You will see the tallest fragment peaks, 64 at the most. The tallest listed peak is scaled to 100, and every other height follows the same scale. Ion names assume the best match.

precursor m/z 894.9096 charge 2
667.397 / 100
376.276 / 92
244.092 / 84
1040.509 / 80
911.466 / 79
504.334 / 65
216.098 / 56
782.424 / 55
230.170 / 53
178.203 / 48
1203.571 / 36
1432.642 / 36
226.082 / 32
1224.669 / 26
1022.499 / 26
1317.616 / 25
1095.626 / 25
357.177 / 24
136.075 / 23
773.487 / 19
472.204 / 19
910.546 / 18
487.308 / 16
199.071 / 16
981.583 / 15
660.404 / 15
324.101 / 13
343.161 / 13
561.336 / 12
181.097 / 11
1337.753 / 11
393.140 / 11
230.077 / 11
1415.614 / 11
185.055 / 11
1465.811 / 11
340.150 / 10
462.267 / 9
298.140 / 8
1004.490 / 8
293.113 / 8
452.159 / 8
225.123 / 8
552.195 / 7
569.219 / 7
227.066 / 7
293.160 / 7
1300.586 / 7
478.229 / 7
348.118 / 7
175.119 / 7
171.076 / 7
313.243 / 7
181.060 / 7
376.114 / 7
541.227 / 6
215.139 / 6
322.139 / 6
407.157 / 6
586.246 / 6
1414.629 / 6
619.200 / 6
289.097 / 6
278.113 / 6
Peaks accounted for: imm Y at 136.075, a2 at 216.098, b2-H2O at 226.082, b2-NH3 at 227.066, int DN at 230.077, tag ion at 230.170, b2 at 244.092, int NY at 278.113, int YE at 293.113, b3-NH3 at 340.150, int IDN at 343.161, b3 at 357.177, y1 at 376.276, int DNY at 393.140, int NYE at 407.157, b4 at 472.204, y2-NH3 at 487.308, y2 at 504.334, b5-NH3 at 569.219, b5 at 586.246, y3 at 667.397, y4 at 782.424, y5 at 911.466, y6-H2O at 1022.499, y6 at 1040.509, y7 at 1203.571, y8-NH3 at 1300.586, y8 at 1317.616, y9-H2O at 1414.629, y9-NH3 at 1415.614, y9 at 1432.642
Best candidate: NEIDNYEEDYQK(tmt), 0.99
Modifications: a TMT 6/10/11-plex tag on K12
Theoretical neutral mass: 1787.8053 Da
Intensity explained: 72%
Protein's organism: Mus musculus
Neutral mass: 1787.805 Da
Stretches of unproven order: N1-E2

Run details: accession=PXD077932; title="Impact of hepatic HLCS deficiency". The biological material was derived from Mus musculus. Experimental condition: run type: fraction series; material: liver; genotype: Hlcs floxed; time: 24 h fasted; tmt mix: eGFP-injected control and iCre-injected Hlcs liver knockout; fraction: 23. Digestion of the proteins employed trypsin. Instrument and fragmentation method: Orbitrap Fusion Lumos, HCD.